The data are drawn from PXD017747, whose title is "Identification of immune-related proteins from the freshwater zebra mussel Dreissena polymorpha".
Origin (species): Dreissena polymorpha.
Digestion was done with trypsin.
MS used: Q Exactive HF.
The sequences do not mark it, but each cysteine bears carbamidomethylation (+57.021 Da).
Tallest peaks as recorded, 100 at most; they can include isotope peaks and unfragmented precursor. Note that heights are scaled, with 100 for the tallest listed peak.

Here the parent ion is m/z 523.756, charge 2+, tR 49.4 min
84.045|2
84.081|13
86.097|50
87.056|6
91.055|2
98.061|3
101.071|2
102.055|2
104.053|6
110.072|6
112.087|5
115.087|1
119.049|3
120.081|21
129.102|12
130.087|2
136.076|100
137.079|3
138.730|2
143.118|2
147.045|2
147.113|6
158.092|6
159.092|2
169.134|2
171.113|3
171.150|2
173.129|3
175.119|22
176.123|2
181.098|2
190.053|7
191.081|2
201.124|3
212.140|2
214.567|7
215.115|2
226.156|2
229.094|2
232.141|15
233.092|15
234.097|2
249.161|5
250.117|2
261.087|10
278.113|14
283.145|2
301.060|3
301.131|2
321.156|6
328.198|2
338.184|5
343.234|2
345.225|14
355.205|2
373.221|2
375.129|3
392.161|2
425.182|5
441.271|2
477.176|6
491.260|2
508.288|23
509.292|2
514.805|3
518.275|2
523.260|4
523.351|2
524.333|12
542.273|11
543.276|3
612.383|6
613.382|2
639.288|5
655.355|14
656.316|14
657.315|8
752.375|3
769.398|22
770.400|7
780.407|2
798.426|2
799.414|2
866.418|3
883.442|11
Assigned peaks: immonium L/I at 86.097, immonium N at 87.056, immonium R-NH3 at 112.087, immonium F at 120.081, immonium Y at 136.076, immonium Y M+1 at 137.079, internal IG-CO at 143.118, y1-NH3 at 158.092, internal IG at 171.113, y1 at 175.119, y1 M+1 at 176.123, y2-NH3 at 215.115, internal NN at 229.094, y2 at 232.141, a2 at 250.117, b2-NH3 at 261.087, b2 at 278.113, y3-NH3 at 328.198, y3 at 345.225, b3-NH3 at 375.129, b3 at 392.161, internal NFY at 425.182, y4-NH3 at 491.260, y4 at 508.288, y4 M+1 at 509.292, y5 at 655.355, y6-NH3 at 752.375, y6 at 769.398, y6 M+1 at 770.400, y7-NH3 at 866.418, y7 at 883.442
Best hit: YNNFYIGR
ID confidence: very high, 99%
Other candidates: none
Mods: none; Calculated mass: 1045.4981 Da; Share of listed intensity explained: 62%; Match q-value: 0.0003; From protein: Uncharacterized protein (DPMN_186670, A0A9D4DQ24); Organism: Dreissena polymorpha